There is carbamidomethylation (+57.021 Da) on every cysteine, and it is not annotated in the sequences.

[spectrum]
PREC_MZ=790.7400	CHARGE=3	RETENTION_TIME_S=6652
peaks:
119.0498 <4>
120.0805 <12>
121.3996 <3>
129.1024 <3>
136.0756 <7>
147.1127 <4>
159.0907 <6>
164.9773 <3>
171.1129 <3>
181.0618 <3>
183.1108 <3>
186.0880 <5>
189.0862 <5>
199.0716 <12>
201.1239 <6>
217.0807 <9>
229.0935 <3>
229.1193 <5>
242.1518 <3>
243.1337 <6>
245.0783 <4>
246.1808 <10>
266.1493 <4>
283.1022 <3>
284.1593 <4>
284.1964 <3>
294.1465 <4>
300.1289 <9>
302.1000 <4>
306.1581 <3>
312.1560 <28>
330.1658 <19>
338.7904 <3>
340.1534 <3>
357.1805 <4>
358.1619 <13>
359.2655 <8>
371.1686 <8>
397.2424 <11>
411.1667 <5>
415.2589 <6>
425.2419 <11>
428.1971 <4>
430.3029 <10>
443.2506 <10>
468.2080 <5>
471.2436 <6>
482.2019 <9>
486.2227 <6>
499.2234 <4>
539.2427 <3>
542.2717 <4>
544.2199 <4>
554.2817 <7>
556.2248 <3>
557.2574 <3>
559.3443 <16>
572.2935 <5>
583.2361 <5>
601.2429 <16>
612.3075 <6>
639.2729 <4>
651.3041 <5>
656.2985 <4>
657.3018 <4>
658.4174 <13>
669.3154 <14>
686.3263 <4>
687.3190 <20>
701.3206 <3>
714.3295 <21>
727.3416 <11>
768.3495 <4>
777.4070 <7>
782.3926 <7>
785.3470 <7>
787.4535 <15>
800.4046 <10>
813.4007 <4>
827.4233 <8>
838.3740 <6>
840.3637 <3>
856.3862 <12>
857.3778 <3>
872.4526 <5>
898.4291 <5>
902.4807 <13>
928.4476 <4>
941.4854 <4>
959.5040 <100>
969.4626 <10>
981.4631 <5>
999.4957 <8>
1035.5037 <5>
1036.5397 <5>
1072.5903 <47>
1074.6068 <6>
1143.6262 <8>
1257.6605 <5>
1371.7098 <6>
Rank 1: ESLLEDIQANNALGDEVEAIVK, very high
Mods: none
Source protein: Protein Shroom2 (Shroom2, Q7TP36)
Protein's organism: Rattus norvegicus
Neutral mass: 2369.198 Da
Order not shown by the fragments: E1-S2, Q8-A9
Matched peaks:
129.1024: y_1-H2O
147.1127: y_1
171.1129: internal LG
183.1108: internal SL-H2O
186.0880: internal AN
189.0862: a_2
199.0716: b_2-H2O
201.1239: internal SL
217.0807: b_2
229.0935: internal NN
229.1193: internal DI
242.1518: internal IQ
243.1337: internal LE
245.0783: internal ED
246.1808: y_2
284.1964: internal AIV
300.1289: internal ANN
302.1000: internal GDE
312.1560: b_3-H2O
330.1658: b_3
358.1619: internal LED
359.2655: y_3
371.1686: internal ANNA
425.2419: b_4-H2O
430.3029: y_4
443.2506: b_4
471.2436: y_9-H2O 2+
486.2227: internal EDIQ
554.2817: b_5-H2O
559.3443: y_5
572.2935: b_5
658.4174: y_6
669.3154: b_6-H2O
687.3190: b_6
782.3926: b_7-H2O
787.4535: y_7
800.4046: b_7
902.4807: y_8
941.4854: y_9-H2O
959.5040: y_9
999.4957: b_9
1072.5903: y_10
1143.6262: y_11
1257.6605: y_12
1371.7098: y_13

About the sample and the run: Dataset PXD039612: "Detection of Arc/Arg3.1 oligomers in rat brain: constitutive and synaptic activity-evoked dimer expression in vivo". Material from Rattus norvegicus was analysed. DSG-crosslinked tissue lysates immunoprecipitated (anti-Arc antibody or nanobody), SDS-PAGE, Coomassie-stained bands excised, in-gel trypsin digest; nanoLC C18 with Exploris 480, FAIMS (CV -45/-65 V), DDA. Digestion: trypsin. MS instrument: Orbitrap Exploris 480 | fragmentation: HCD.